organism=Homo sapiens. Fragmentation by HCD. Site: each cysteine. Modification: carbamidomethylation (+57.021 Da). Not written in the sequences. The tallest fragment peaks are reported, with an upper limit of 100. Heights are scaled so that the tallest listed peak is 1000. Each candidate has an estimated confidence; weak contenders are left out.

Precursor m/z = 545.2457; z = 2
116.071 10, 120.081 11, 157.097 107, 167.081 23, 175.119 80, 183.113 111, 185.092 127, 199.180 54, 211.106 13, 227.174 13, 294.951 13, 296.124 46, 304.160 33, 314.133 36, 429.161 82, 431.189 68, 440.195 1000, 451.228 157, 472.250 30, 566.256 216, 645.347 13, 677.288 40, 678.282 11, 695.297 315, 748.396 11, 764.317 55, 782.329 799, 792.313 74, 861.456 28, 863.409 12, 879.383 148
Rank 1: [-17.0265]-QVPSEDFER
Posterior probability: 99%
Not ruled out: none found
Modified residues: cyclisation to pyroglutamate on the N-terminus
Theoretical neutral mass: 1088.4775 Da
Precursor mass error: -0.6 ppm
Share of listed intensity explained: 93%
Protein: Coxsackievirus and adenovirus receptor (CXADR, P78310)
Species: Homo sapiens
Neutral mass: 1088.477 Da
Peak identities:
120.081 immonium F
157.097 int. PS-CO
167.081 int. PS-H2O
175.119 y1
183.113 a2
185.092 int. PS
211.106 b2
296.124 int. PSE-H2O
304.160 y2
314.133 int. PSE
429.161 int. PSED
431.189 y7-H2O++
440.195 y7++
451.228 y3
566.256 y4
677.288 y5-H2O
695.297 y5
764.317 y6-H2O
782.329 y6
879.383 y7